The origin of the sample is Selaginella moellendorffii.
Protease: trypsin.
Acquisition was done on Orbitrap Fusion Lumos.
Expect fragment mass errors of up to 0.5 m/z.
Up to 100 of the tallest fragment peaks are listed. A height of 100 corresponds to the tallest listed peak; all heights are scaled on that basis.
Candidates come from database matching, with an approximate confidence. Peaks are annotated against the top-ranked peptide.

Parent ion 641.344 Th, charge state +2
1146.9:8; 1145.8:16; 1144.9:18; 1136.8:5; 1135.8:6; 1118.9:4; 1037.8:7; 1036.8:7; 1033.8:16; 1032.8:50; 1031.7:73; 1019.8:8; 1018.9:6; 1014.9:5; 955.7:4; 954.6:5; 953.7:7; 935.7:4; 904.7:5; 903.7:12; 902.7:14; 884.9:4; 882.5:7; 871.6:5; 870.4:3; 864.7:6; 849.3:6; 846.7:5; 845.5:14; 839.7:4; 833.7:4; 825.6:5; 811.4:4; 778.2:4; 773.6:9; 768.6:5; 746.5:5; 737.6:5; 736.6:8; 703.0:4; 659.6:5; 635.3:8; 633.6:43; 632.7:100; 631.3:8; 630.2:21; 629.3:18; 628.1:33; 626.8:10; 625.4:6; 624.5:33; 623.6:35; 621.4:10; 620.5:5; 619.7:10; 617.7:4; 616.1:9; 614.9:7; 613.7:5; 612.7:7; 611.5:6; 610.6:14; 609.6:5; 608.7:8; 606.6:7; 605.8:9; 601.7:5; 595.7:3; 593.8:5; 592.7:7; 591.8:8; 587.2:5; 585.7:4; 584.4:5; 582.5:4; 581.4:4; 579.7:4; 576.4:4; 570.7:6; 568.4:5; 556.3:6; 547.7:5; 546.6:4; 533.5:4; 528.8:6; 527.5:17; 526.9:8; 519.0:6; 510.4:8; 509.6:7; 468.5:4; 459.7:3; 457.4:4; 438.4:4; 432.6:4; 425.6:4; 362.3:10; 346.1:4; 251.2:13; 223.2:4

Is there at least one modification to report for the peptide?
No modifications to list.

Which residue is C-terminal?
Residue: lysine (K).

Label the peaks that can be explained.
  251.2 b2+
  362.3 b3-H2O+
  546.6 y5+
  623.6 b5+
  632.7 precursor-H2O++
  659.6 y6+
  736.6 b6+
  773.6 y7+
  864.7 b7+
  902.7 y8+
  935.7 b8+
  1031.7 y9+
  1032.8 y9+ isotope
  1036.8 b9+
  1135.8 b10+
  1136.8 b10+ isotope
  1144.9 y10+
  1145.8 y10+ isotope

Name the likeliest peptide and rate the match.
HLEENLQATVK
Assignment confidence: 99%
Alternative assignments: none close

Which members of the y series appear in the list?
y5, y6, y7, y8, y9 and y10.

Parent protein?
Phenylalanine ammonia-lyase (PAL4-1, D8SER3), residues 494 to 504; it is shared, with other genes numbering 6.